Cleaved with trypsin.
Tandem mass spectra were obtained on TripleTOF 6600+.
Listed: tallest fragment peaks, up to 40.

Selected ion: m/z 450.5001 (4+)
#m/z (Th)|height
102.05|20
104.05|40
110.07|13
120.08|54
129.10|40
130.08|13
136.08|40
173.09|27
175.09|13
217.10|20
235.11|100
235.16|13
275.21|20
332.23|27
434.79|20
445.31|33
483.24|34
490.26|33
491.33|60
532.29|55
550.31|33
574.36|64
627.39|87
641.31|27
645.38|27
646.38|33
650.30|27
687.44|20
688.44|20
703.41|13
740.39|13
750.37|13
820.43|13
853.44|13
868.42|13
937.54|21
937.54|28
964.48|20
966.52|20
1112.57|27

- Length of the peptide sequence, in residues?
  Peptide length = 15 residues.

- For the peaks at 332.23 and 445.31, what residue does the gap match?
  Gap of 113.08 observed, consistent with residue mass 113.08 for leucine or isoleucine (L/I).

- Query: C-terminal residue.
  K, lysine.

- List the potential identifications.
  MQFDKVISYIEIGKK
Certainty: 99%

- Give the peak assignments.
  104.05,M immonium
120.08,F immonium
129.10,y1-H2O
136.08,Y immonium
275.21,y2
332.23,y3
445.31,y4
574.36,y5
650.30,b5
687.44,y6
937.54,y8

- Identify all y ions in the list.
  y2, y3, y4, y5, y6 and y8.

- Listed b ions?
  b5.

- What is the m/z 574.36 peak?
  The peak at m/z 574.36 belongs to y5, i.e. the last 5 residues (EIGKK), charge 1+.